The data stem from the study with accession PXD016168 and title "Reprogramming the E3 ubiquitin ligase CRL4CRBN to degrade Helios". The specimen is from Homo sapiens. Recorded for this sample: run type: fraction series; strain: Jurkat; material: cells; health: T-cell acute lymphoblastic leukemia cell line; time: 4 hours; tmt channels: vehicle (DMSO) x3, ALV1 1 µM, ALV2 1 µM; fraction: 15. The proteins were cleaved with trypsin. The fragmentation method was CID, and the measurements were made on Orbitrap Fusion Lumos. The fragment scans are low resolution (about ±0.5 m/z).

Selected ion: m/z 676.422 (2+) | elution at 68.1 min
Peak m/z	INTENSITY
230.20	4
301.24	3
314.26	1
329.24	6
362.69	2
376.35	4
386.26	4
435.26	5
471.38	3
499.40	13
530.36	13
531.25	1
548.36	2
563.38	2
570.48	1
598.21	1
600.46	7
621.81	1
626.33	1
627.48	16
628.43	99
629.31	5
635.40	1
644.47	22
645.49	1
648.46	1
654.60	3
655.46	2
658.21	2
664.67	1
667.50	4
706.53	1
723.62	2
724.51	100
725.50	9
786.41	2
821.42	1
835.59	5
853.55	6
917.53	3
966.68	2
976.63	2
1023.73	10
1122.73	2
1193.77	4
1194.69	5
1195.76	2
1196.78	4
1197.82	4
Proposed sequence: [TMT6plex]-VGLEPPPGK[TMT6plex]
Assignment confidence: near certain
Calculated mass: 1350.8277 Da
Species: Homo sapiens
Peak assignments:
301.24 a1
329.24 b1
376.35 y1
386.26 b2
471.38 a3
499.40 b3
530.36 y3
531.25 y3 13C
600.46 a4
627.48 y4
628.43 b4
629.31 b4 13C
667.50 p-H2O(2+)
724.51 y5
725.50 b5
835.59 y6-H2O
853.55 y6
966.68 y7
976.63 b8
1023.73 y8